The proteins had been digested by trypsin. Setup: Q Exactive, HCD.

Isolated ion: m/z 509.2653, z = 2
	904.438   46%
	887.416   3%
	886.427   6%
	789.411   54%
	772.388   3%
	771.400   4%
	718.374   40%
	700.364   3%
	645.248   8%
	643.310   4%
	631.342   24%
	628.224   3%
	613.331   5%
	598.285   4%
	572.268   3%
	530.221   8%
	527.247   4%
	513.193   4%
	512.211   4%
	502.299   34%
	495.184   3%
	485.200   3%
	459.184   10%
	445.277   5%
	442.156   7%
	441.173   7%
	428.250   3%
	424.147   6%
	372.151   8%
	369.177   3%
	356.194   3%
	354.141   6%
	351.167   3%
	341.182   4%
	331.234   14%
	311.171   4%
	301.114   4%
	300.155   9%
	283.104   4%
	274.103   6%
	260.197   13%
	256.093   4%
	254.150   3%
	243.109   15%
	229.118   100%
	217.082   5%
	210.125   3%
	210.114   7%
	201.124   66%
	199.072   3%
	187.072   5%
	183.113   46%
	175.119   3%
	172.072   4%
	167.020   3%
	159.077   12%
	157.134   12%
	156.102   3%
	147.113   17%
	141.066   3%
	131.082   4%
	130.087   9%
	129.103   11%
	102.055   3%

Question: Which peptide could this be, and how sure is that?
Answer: LDASEGNALK
Match confidence: 0.99
Other contenders: none in contention

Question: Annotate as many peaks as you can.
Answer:
  102.055 Imm-E
  129.103 y1-H2O
  130.087 y1-NH3
  131.082 int AS-CO
  141.066 int AS-H2O
  147.113 y1
  159.077 int AS
  172.072 int GN
  187.072 int DA
  199.072 int SE-H2O
  201.124 a2
  217.082 int SE
  229.118 b2
  243.109 int GNA
  256.093 int DAS-H2O
  260.197 y2
  274.103 int DAS
  283.104 int EGN-H2O
  300.155 b3
  301.114 int EGN
  331.234 y3
  356.194 int GNAL
  369.177 b4-H2O
  372.151 int EGNA
  428.250 y4-NH3
  445.277 y4
  502.299 y5
  613.331 y6-H2O
  631.342 y6
  700.364 y7-H2O
  718.374 y7
  771.400 y8-H2O
  772.388 y8-NH3
  789.411 y8
  886.427 y9-H2O
  887.416 y9-NH3
  904.438 y9

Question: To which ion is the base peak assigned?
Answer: m/z 229.118: b2, the first 2 residues (LD), charge 1+.

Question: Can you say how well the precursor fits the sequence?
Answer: The error is +2.2 ppm relative to the theoretical m/z of 509.2642.

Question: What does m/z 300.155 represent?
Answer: m/z 300.155 is assigned as b3, that is, the first 3 residues (LDA), charge 1+.

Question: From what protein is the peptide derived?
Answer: Paramyosin (A0A1I8JI03), residues 1823 to 1832 (other genes whose proteins hold it: 3).